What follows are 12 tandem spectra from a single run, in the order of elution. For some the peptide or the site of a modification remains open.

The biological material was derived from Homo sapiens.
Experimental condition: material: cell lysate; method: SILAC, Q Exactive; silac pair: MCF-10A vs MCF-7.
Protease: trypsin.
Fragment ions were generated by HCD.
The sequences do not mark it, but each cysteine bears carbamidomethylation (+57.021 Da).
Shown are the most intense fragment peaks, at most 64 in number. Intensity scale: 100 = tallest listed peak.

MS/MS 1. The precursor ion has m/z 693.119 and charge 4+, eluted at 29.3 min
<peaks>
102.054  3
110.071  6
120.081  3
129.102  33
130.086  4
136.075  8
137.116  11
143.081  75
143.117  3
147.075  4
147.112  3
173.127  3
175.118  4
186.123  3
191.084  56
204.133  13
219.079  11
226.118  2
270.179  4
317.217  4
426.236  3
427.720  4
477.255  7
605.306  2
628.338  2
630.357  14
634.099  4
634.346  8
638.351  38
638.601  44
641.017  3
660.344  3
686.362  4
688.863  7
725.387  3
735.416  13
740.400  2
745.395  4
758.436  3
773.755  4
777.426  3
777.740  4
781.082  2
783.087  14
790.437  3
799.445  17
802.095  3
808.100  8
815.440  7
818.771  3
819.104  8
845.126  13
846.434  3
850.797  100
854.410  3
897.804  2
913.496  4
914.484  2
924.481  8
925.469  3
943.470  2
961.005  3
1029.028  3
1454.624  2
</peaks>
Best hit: SMPIRKDDEVQVVRGHYKGQQIGK selected as M+1
Confidence: 0.90
Ion assignments:
ion	m/z
y1	147.112
y2	204.133
y3	317.217
y6	630.357
y13^2	735.416
y14^2	799.445
y16^2	913.496
y22^3	850.797
y22^4	638.351
b2	219.079
b8	943.470
b16^2	924.481
y1-H2O	129.102
y1-NH3	130.086
y2-H2O	186.123
a2	191.084
int(PIRKDD)	725.387
E immonium	102.054
H immonium	110.071
Y immonium	136.075
y22^4 iso1	638.601

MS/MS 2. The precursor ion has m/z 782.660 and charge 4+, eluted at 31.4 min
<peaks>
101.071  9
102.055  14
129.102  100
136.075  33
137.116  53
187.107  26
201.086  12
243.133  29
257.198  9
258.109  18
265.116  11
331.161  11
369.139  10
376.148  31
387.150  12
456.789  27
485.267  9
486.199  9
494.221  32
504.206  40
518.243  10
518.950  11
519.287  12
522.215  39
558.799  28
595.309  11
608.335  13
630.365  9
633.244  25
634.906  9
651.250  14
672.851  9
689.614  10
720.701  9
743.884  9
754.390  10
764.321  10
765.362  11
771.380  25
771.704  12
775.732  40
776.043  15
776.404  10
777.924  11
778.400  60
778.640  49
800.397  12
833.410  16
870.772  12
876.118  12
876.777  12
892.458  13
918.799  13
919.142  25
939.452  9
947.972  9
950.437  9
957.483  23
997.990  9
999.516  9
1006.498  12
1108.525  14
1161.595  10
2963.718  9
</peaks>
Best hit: GGMKKKTTHFVEGGDAGNREDQINRLIR
Confidence: 0.90
Ion assignments:
ion	m/z
y7^2	456.789
y13^2	777.924
y13^3	518.950
y16^2	892.458
y16^3	595.309
y18^2	1006.498
y22^3	833.410
y23^3	876.118
b6	630.365
b9^2	485.267
b10^2	558.799
b11^2	608.335
b12^2	672.851
b21^2	1108.525
y17-H2O^2	947.972
y18-NH3^2	997.990
b5-NH3^2	243.133
precursor-NH3^4	778.400
Q immonium	101.071
E immonium	102.055
y13^3 iso1	519.287

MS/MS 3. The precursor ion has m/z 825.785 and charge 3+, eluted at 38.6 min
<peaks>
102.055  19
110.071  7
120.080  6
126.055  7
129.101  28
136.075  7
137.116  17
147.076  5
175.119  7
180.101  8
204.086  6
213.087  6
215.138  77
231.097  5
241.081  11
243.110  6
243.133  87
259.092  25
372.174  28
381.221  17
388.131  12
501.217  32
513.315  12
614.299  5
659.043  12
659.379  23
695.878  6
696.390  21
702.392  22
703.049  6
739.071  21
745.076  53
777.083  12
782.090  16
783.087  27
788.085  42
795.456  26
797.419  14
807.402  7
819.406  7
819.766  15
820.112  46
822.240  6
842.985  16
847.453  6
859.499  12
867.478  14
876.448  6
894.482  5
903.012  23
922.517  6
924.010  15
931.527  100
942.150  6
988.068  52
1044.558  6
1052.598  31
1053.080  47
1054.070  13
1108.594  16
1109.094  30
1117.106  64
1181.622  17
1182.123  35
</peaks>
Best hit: IEEELGSKAKFAGRNFRNPLAK
Confidence: 0.90
Ion assignments:
ion	m/z
y12^2	695.878
y14^2	795.456
y15^2	859.499
y16^2	903.012
y17^2	931.527
y18^2	988.068
y19^2	1052.598
y20^2	1117.106
y20^3	745.076
y21^2	1181.622
y21^3	788.085
b2	243.133
b3	372.174
b4	501.217
b5	614.299
y1-H2O	129.101
y17-H2O^2	922.517
y20-NH3^2	1108.594
a2	215.138
precursor-NH3^3	820.112
int(EE-CO)	231.097
int(EE-H2O)	241.081
int(EE)	259.092
int(EEE)	388.131
E immonium	102.055
F immonium	120.080
y20-NH3^2 iso1	1109.094
y21^2 iso1	1182.123

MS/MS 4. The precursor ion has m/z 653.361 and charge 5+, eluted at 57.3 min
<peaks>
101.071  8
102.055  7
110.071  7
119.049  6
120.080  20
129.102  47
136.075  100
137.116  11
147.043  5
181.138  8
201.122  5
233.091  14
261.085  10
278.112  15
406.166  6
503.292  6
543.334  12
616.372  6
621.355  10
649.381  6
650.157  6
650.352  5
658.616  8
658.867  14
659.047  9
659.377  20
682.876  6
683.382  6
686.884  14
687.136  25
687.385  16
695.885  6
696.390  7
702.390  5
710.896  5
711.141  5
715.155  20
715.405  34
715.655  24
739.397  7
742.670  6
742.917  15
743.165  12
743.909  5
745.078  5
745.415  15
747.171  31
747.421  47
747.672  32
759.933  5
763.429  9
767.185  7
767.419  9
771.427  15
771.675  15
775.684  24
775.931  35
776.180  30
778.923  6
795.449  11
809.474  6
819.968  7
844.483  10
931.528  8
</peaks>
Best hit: YNQLLRIEEELGSKAKFAGRNFRNPLAK
Confidence: 0.90
Ion assignments:
ion	m/z
y12^2	695.885
y13^2	759.933
y14^2	795.449
y17^2	931.528
y17^3	621.355
y18^3	659.047
y20^3	745.078
b2	278.112
b3	406.166
y1-H2O	129.102
y2-NH3	201.122
b2-NH3	261.085
Q immonium	101.071
E immonium	102.055
F immonium	120.080
Y immonium	136.075
y18^3 iso1	659.377
y12^2 iso1	696.390

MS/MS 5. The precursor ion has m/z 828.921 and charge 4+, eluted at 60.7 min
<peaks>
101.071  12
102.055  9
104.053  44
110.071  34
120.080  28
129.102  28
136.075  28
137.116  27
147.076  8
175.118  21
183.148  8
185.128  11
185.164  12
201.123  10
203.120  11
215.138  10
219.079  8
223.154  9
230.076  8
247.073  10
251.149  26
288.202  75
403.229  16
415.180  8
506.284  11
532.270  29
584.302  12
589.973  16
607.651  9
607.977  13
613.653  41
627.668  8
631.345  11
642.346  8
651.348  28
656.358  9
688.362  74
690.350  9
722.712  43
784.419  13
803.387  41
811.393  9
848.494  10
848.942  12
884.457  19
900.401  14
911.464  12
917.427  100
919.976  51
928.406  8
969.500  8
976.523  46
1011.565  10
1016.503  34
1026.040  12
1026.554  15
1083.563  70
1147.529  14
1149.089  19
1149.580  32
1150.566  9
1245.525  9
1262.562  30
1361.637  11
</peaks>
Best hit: HLGRTLGLYGKDQQEAALVDMVNDGVEDLR
Confidence: 0.99
Ion assignments:
ion	m/z
y1	175.118
y2	288.202
y3	403.229
y4	532.270
y5	631.345
y6	688.362
y7	803.387
y8	917.427
y9	1016.503
y10	1147.529
y11	1262.562
y12	1361.637
b2	251.149
b9	1011.565
b9^2	506.284
b12^2	656.358
b14^2	784.419
b15^2	848.942
b16^2	884.457
b16^3	589.973
b17^2	919.976
b17^3	613.653
b18^2	976.523
b18^3	651.348
b19^2	1026.040
b20^2	1083.563
b20^3	722.712
b21^2	1149.089
y8-NH3	900.401
y11-NH3	1245.525
b17-NH3^2	911.464
a2	223.154
int(AL)	185.128
int(TL)	215.138
int(DM-CO)	219.079
int(ND)	230.076
int(DM)	247.073
Q immonium	101.071
E immonium	102.055
M immonium	104.053
H immonium	110.071
Y immonium	136.075

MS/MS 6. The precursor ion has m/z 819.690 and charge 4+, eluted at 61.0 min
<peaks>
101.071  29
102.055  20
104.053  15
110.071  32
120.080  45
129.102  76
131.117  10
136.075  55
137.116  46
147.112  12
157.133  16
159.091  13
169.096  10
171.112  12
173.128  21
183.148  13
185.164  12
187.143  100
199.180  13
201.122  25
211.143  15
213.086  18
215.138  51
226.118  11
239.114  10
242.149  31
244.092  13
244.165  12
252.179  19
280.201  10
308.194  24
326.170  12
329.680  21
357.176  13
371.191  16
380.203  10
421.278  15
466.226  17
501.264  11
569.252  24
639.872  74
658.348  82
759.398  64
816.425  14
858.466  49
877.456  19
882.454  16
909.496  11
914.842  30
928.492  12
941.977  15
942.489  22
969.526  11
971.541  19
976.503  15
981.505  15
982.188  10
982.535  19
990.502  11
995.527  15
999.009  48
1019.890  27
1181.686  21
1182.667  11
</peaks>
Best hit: LQEVFGHAIKAAYPDLENPPLLVTPSQQAK selected as M+1
Confidence: 0.90
Ion assignments:
ion	m/z
y1	147.112
y6	658.348
y6^2	329.680
y7	759.398
y7^2	380.203
y8	858.466
y9	971.541
y11	1181.686
y12^2	639.872
b2	242.149
b3	371.191
b8	882.454
b9	995.527
b16^2	877.456
b17^2	941.977
b18^2	999.009
y1-H2O	129.102
y2-NH3	201.122
b18-NH3^2	990.502
int(PL-CO)	183.148
int(PL)	211.143
int(PD)	213.086
int(EN)	244.092
int(PPL)	308.194
int(PDL)	326.170
int(QEV)	357.176
int(PPLL)	421.278
int(PDLEN)	569.252
Q immonium	101.071
E immonium	102.055
H immonium	110.071
F immonium	120.080
Y immonium	136.075

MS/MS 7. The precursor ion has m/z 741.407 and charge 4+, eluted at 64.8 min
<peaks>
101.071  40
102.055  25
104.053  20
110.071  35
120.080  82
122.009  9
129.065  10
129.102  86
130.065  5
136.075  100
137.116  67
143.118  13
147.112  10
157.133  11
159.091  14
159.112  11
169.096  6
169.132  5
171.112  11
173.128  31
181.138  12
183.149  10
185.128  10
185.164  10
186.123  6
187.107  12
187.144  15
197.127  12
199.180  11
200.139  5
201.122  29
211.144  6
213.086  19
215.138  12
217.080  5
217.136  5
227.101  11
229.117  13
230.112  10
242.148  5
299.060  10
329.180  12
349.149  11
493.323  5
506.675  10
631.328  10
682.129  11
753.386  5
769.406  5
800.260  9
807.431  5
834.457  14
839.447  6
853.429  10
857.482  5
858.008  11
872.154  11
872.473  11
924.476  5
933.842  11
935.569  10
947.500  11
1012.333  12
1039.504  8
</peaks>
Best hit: YGQLSEKVSEQGLIEILKKVSQQTEK
Confidence: 0.60
Ion assignments:
ion	m/z
y1	147.112
y8	947.500
y22^3	834.457
y23^3	872.154
y25^3	933.842
b3	349.149
y1-H2O	129.102
y2-NH3^2	130.065
Q immonium	101.071
E immonium	102.055
Y immonium	136.075

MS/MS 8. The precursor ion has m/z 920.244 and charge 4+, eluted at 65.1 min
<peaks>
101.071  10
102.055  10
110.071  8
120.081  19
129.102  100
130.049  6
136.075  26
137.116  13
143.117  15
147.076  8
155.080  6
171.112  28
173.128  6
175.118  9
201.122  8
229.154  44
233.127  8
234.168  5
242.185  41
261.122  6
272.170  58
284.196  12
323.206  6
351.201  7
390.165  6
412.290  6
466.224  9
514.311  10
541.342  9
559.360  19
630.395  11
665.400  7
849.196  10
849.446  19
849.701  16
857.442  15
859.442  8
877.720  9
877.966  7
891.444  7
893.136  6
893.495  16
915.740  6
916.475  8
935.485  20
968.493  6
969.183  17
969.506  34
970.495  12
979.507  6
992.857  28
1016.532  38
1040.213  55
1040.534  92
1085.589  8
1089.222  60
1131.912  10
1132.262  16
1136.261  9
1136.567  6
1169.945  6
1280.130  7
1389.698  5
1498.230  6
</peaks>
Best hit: AVLKFAAATGATPIAGRFTPGTFTNQIQAAFREPR selected as M+1
Confidence: 0.60
Runners-up: AVLKFAAATGATPIAGRFTPGTFTN[Deamidated]QIQAAFREPR (prob. 0.10); AVLKFAAATGATPIAGRFTPGTFTNQIQ[Deamidated]AAFREPR (prob. 0.10); AVLKFAAATGATPIAGRFTPGTFTNQ[Deamidated]IQAAFREPR (prob. 0.10)
Ion assignments, taking the likeliest candidate:
ion	m/z
y1	175.118
y2	272.170
y25^3	916.475
y26^3	935.485
y27^3	969.183
y28^3	992.857
y29^3	1016.532
y30^3	1040.213
y31^3	1089.222
y32^3	1131.912
y32^4	849.196
b2	171.112
b3	284.196
b4	412.290
b5	559.360
b6	630.395
y15-H2O^2	859.442
b5-H2O	541.342
b12-NH3	1085.589
a2	143.117
precursor-NH3^4	915.740
int(PG)	155.080
int(LK)	242.185
Q immonium	101.071
E immonium	102.055
F immonium	120.081
y32^4 iso1	849.446
y32^4 iso2	849.701

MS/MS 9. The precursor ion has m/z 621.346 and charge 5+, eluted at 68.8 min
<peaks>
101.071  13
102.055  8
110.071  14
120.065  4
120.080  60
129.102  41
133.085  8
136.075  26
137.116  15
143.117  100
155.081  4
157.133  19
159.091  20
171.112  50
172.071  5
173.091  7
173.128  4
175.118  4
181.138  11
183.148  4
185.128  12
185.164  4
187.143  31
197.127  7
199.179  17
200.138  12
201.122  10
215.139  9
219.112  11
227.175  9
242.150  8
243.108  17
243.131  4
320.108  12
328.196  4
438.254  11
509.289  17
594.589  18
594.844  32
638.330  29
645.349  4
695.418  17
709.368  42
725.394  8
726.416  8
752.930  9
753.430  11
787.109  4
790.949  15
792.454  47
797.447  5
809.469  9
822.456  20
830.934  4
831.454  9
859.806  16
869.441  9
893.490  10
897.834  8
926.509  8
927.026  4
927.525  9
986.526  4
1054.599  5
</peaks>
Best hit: AVAGNISDPGLQKSFLDSGYRILGAVAKVR
Confidence: 0.90
Ion assignments:
ion	m/z
y1	175.118
y13^2	695.418
y14^2	752.930
y15^2	809.469
y19^2	1054.599
y22^3	792.454
y24^3	859.806
b2	171.112
b3	242.150
a2	143.117
int(AGN)	243.108
Q immonium	101.071
F immonium	120.080
Y immonium	136.075
y14^2 iso1	753.430

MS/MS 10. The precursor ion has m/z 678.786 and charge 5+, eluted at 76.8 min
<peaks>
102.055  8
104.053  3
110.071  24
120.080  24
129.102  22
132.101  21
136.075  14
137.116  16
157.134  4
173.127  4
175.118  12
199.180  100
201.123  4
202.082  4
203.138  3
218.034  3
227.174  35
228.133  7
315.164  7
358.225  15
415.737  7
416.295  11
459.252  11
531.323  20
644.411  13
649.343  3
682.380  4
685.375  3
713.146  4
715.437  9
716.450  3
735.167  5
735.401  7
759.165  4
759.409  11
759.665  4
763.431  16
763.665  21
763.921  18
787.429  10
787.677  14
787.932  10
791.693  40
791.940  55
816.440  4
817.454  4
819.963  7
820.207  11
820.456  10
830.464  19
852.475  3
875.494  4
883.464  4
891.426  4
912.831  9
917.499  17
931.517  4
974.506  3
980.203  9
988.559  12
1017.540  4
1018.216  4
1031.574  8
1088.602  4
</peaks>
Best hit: LIINSLYKNKEIFLRELISNASDALDKIR
Confidence: 0.90
Ion assignments:
ion	m/z
y1	175.118
y3	416.295
y4	531.323
y5	644.411
y6	715.437
y6^2	358.225
y7	830.464
y7^2	415.737
y8	917.499
y8^2	459.252
y23^3	912.831
y26^3	1017.540
b2	227.174
b19^3	763.431
y14-H2O^2	763.921
a2	199.180
int(SL-CO)	173.127
int(SL)	201.123
int(NS)	202.082
int(IN)	228.133
int(INS)	315.164
E immonium	102.055
F immonium	120.080
Y immonium	136.075

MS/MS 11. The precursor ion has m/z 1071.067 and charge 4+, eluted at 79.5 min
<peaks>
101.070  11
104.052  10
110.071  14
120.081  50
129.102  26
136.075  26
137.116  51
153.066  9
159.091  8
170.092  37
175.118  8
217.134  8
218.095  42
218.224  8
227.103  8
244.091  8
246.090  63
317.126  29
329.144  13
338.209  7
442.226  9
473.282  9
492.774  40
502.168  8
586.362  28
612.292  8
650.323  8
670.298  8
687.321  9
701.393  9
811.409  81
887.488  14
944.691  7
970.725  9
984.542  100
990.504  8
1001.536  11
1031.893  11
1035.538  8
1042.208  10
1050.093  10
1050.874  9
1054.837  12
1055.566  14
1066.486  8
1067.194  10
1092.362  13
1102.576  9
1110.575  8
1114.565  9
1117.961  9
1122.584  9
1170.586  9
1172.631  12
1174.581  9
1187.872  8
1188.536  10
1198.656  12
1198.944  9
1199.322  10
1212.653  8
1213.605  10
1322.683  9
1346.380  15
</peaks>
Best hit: NMAEQIIQEIYSQIQSKKKILATPPQEDAPSVDIANIR selected as M+1
Confidence: 0.85
Ion assignments:
ion	m/z
y1	175.118
y4	473.282
y5	586.362
y6	701.393
y8	887.488
y9	984.542
y9^2	492.774
y10	1055.566
y12^2	650.323
y15^2	811.409
y32^3	1198.656
b2	246.090
b3	317.126
b6	687.321
b10	1170.586
y19-H2O^2	1001.536
b19-NH3^2	1122.584
a2	218.095
int(AEQ)	329.144
int(AEQI)	442.226
Q immonium	101.070
M immonium	104.052
Y immonium	136.075

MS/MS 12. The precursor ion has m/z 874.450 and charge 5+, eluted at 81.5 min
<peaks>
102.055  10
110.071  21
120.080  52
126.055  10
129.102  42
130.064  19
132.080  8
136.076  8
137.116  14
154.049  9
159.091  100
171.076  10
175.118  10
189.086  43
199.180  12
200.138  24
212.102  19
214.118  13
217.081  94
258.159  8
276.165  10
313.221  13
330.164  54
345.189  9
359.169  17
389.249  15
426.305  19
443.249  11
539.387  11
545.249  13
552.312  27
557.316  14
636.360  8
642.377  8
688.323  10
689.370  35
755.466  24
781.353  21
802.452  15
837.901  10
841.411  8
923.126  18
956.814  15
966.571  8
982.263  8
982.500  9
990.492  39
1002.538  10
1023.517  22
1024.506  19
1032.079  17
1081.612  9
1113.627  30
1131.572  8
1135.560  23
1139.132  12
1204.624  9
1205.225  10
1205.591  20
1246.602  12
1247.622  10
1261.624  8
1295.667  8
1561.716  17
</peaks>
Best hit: SELIAKIPNFWVTTFVNHPQVSALLGEEDEEALHYLTR selected as M+1
Confidence: 0.60
Runners-up: SELIAKIPNFWVTTFVN[Deamidated]HPQVSALLGEEDEEALHYLTR (prob. 0.25)
Ion assignments, taking the likeliest candidate:
ion	m/z
y1	175.118
y2	276.165
y3	389.249
y4	552.312
y5	689.370
y5^2	345.189
y6	802.452
y8	1002.538
y9	1131.572
y10	1246.602
y11^2	688.323
y13	1561.716
y13^2	781.353
y14^2	837.901
y20^2	1135.560
y24^3	923.126
y25^3	956.814
y26^3	990.492
y27^3	1023.517
b2	217.081
b3	330.164
b4	443.249
b6	642.377
b7	755.466
b9	966.571
b10	1113.627
b10^2	557.316
y2-H2O	258.159
a2	189.086
int(AK)	200.138
int(PN)	212.102
int(VN)	214.118
int(IAK)	313.221
int(PNF)	359.169
int(LIAK)	426.305
int(PNFW)	545.249
E immonium	102.055
H immonium	110.071
F immonium	120.080
Y immonium	136.076
W immonium	159.091